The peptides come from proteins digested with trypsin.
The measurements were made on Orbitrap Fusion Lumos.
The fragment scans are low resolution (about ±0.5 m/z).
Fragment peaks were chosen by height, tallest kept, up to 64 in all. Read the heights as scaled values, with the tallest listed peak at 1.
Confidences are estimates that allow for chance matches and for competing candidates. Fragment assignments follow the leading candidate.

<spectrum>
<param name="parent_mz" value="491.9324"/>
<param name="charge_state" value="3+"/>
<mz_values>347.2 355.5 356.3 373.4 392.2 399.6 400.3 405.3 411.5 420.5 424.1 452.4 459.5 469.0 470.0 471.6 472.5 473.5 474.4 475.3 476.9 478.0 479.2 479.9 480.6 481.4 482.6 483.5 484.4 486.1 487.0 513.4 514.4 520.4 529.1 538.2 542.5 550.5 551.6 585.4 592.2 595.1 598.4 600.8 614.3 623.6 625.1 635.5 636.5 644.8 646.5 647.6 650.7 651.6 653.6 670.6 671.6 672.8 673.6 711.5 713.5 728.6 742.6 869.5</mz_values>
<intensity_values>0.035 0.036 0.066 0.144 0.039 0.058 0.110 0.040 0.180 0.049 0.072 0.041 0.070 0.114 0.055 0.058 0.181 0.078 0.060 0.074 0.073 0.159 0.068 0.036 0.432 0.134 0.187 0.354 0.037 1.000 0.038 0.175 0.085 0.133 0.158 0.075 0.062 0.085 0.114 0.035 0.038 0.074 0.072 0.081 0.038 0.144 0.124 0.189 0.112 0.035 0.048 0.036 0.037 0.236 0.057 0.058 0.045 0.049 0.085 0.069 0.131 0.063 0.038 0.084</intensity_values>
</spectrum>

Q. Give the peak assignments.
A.
y3+: 373.4
y4+: 520.4
y5+: 635.5
b3+: 400.3
b4+: 513.4
b6+: 711.5
b8++: 478.0
b9++: 551.6
b10++: 600.8
y8-H2O++: 472.5
b7-H2O++: 411.5
b8-H2O++: 469.0
prec-H2O+++: 486.1

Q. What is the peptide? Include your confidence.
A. RQDLPTQDFVVR
Confidence in the match: almost certain, 99%